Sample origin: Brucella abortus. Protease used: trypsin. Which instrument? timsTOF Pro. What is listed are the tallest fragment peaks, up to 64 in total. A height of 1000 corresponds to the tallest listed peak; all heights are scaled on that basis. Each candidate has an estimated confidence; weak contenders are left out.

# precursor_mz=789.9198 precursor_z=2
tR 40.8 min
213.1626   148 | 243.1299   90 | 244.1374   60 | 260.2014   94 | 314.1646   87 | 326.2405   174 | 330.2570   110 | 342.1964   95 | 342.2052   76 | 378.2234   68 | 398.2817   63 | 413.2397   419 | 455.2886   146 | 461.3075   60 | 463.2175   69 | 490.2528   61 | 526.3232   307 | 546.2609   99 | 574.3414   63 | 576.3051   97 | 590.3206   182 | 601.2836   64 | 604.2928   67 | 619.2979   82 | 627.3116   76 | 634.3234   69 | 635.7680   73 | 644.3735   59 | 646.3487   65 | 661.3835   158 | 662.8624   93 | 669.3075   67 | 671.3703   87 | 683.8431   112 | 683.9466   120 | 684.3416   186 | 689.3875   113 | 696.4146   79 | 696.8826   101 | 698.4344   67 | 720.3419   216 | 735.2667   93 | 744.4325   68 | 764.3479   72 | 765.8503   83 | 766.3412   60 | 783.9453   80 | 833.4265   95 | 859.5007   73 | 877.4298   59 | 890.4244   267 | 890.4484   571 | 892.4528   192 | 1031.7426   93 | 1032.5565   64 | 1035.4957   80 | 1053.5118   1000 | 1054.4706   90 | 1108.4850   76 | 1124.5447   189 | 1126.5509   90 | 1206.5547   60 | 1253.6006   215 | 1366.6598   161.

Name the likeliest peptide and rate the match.
IVLEAYGLTEDDIK, almost certain

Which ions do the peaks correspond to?
b2: 213.1626
y2: 260.2014
b3: 326.2405
int VLE: 342.2052
int VLEA: 413.2397
b4: 455.2886
y4: 490.2528
b5: 526.3232
y5-H2O: 601.2836
y5: 619.2979
b6-H2O: 671.3703
y12^2+: 683.8431
y12^2+ isotope: 684.3416
b6: 689.3875
y6: 720.3419
y7: 833.4265
b8: 859.5007
y8: 890.4484
y9-H2O: 1035.4957
y9: 1053.5118
y10: 1124.5447
y11: 1253.6006
y12: 1366.6598

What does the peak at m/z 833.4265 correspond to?
What appears at m/z 833.4265 is y7, namely the last 7 residues (LTEDDIK), charge 1+.

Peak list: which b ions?
b2, b3, b4, b5, b6 and b8.

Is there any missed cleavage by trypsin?
Count: 0.